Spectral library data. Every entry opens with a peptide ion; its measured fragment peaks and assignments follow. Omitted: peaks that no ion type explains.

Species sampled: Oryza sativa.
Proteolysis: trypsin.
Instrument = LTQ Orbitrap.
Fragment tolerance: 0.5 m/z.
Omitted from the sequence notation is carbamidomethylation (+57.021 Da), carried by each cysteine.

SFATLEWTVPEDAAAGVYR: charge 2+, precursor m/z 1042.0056
• 338.2 — 51 y2
• 502.1 — 40 b5-18
• 565.3 — 56 y5
• 631.2 — 69 b6-18
• 636.5 — 34 y6
• 649.2 — 35 b6
• 707.4 — 310 y7
• 822.4 — 84 y8
• 835.3 — 67 b7
• 918.3 — 193 b8-18
• 936.4 — 92 b8
• 998.4 — 109 y18^2
• 1017.3 — 1000 b9-18
• 1018.4 — 134 b9-18+i
• 1030.4 — 83 y10-18
• 1031.6 — 29 y10-18+i
• 1147.7 — 346 y11
• 1231.6 — 41 y12-17
• 1248.6 — 253 y12
• 1434.6 — 276 y13
• 1435.7 — 56 y13+i
• 1563.7 — 119 y14
• 1908.9 — 37 b18
Confidence: 99%